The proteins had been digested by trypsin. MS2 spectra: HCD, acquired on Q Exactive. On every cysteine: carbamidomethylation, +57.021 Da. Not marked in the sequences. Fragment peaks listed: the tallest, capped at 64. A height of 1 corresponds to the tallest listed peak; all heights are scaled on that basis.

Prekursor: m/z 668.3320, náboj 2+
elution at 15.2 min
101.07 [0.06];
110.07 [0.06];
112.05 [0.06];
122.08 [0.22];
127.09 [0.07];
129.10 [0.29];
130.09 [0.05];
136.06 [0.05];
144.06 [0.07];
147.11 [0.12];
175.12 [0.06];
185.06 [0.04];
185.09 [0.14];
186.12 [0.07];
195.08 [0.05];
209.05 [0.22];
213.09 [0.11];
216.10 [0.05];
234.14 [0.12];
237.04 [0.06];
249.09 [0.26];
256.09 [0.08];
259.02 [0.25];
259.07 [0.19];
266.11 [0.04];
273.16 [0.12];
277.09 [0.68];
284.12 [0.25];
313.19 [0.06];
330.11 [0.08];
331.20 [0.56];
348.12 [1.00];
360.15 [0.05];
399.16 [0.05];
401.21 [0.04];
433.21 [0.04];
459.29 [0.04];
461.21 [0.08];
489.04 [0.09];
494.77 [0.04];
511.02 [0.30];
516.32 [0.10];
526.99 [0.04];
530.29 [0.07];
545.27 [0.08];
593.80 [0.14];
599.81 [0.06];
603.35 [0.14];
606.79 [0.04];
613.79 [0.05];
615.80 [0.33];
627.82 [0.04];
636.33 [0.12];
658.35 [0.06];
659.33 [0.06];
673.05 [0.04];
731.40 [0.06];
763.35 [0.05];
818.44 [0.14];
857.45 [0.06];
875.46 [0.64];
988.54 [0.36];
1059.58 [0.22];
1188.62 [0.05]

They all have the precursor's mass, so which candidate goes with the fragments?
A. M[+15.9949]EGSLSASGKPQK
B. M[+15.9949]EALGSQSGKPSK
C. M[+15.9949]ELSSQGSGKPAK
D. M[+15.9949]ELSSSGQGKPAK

Pick B, M[+15.9949]EALGSQSGKPSK.

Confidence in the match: confident
What each peak is: immonium Q 101.07; y1-H2O 129.10; y1-NH3 130.09; y1 147.11; internal PS 185.09; internal GK 186.12; b2-CH4SO 213.09; internal SQ 216.10; y2 234.14; a2 249.09; b2-H2O 259.07; internal SGK 273.16; b2 277.09; b3-CH4SO 284.12; y3-H2O 313.19; b3-H2O 330.11; y3 331.20; b3 348.12; internal GSQS 360.15; y8-NH3^2 401.21; a4 433.21; y4 459.29; b4 461.21; y10^2 494.77; y5 516.32; y11^2 530.29; y6 603.35; precursor-CH4SO^2 636.33; precursor-H2O^2 659.33; y7 731.40; y8 818.44; y9-H2O 857.45; y9 875.46; y10 988.54; y11 1059.58; y12 1188.62